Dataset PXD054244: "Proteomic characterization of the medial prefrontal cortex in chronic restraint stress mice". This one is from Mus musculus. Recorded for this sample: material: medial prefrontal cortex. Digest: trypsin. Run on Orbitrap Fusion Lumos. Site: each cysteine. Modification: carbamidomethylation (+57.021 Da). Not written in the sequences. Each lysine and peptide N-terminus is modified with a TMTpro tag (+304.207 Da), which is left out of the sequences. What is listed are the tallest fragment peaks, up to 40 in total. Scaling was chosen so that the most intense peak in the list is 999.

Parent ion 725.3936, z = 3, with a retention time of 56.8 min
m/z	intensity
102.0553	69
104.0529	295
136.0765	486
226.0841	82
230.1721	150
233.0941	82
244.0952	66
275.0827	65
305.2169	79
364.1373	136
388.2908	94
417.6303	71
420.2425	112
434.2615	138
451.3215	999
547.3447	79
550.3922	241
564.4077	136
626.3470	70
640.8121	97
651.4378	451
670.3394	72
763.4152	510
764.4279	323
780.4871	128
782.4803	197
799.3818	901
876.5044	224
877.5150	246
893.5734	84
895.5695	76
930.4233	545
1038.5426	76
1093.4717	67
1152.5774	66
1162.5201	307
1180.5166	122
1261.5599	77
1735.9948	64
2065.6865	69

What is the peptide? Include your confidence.
DYSEMYSVIMTVK (90%)

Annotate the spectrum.
451.3215 (y1), 550.3922 (y2), 651.4378 (y3), 782.4803 (y4), 895.5695 (y5), 420.2425 (b1), 670.3394 (b3), 799.3818 (b4), 930.4233 (b5), 1180.5166 (b7), 233.0941 (int MT), 102.0553 (immonium E), 104.0529 (immonium M), 136.0765 (immonium Y), 305.2169 (whole tag)

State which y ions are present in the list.
y1, y2, y3, y4 and y5.